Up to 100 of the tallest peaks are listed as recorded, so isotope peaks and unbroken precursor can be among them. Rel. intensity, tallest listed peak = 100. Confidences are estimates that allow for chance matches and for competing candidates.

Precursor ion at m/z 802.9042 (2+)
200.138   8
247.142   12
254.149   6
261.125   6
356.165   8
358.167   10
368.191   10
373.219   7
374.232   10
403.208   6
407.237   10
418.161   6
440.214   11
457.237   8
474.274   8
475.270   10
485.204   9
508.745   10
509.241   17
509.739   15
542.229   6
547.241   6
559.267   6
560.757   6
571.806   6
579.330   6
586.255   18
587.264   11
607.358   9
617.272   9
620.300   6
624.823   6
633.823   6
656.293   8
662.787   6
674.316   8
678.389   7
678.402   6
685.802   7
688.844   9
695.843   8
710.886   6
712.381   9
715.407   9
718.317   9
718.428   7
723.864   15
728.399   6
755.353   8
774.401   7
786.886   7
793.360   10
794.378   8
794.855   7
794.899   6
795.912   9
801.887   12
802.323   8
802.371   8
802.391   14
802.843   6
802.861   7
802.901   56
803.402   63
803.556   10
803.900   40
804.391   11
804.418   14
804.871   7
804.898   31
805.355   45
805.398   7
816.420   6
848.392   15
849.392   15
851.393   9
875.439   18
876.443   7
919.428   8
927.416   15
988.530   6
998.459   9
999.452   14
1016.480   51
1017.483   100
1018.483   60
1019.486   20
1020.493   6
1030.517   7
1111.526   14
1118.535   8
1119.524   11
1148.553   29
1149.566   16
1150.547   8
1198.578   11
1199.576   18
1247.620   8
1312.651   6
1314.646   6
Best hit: GHVLSLALQMYGC(+57.02)R
Confidence: 60%
Other candidates: anything else [40%]
Fragment ions: 407.237 b4 | 607.358 b6 | 678.389 b7 | 774.401 y13^2 | 794.378 precursor-17^2 | 802.901 precursor^2 | 803.402 precursor^2 M+1 | 803.900 precursor^2 M+2 | 927.416 y7 | 998.459 y8 | 1111.526 y9 | 1198.578 y10

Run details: Taxon: Homo sapiens. Tissue ground under liquid nitrogen, lysed, TCA precipitated, trypsin digested; phosphopeptides enriched by IMAC; nanoElute reversed-phase gradient, timsTOF Pro in PASEF mode. Sample conditions: material: esophagogastric junction tissue. Protease used: trypsin.